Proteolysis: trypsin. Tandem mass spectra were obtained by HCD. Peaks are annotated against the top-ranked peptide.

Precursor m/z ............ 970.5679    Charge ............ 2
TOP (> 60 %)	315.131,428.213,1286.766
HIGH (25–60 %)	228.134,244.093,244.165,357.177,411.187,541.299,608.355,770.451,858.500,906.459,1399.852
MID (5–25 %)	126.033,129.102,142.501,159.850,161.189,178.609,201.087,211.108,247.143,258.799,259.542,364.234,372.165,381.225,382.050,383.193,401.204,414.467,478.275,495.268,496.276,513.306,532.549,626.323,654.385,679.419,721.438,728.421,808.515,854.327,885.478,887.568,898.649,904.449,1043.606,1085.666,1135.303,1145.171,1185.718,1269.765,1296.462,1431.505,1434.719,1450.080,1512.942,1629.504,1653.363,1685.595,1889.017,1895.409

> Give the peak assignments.
244.165: y2; 381.225: y3; 495.268: y4; 608.355: y5; 721.438: y6; 858.500: y7; 1185.718: y10; 1286.766: y11; 1399.852: y12; 1512.942: y13; 228.134: b2; 357.177: b3; 428.213: b4; 541.299: b5; 654.385: b6; 129.102: y1-H2O; 211.108: b2-NH3; 411.187: b4-NH3; 513.306: a5; 201.087: EA internal; 244.093: NE internal; 315.131: NEA internal; 364.234: ILH internal

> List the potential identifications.
INEALITTILHLLNHPK (secure)

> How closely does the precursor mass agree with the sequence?
The calculated m/z is 970.5700, so the error is -2.2 ppm.

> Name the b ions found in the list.
b2, b3, b4, b5 and b6.